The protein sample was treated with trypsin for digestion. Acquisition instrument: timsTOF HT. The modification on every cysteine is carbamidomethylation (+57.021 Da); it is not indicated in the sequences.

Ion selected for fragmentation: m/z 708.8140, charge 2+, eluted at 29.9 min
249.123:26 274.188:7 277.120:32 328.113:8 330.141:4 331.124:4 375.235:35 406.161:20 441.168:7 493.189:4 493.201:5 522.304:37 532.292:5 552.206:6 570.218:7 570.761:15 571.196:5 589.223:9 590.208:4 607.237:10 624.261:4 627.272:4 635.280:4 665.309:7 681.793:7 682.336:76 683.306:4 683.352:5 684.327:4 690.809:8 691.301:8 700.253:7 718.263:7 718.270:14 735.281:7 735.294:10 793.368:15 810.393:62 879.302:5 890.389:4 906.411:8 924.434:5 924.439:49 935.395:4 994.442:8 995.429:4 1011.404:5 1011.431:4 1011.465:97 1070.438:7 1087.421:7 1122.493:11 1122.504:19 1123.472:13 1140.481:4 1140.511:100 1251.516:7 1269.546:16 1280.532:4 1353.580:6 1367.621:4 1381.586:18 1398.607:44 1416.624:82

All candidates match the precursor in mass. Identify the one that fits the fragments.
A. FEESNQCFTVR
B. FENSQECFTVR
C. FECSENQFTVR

A
b and y ion matches: 16 for A, 10 for B and 8 for C.

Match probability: 99%
Peaks accounted for:
- 249.123: a2
- 274.188: y2
- 277.120: b2
- 330.141: internal SNQ
- 331.124: internal ESN
- 375.235: y3
- 406.161: b3
- 493.189: b4
- 522.304: y4
- 570.761: y9++
- 589.223: b5-H2O
- 590.208: b5-NH3
- 607.237: b5
- 635.280: y10++
- 665.309: y5-NH3
- 682.336: y5
- 718.270: b6-NH3
- 735.294: b6
- 793.368: y6-NH3
- 810.393: y6
- 924.434: y7
- 994.442: y8-NH3
- 1011.465: y8
- 1122.504: y9-H2O
- 1140.511: y9
- 1269.546: y10
- 1416.624: prec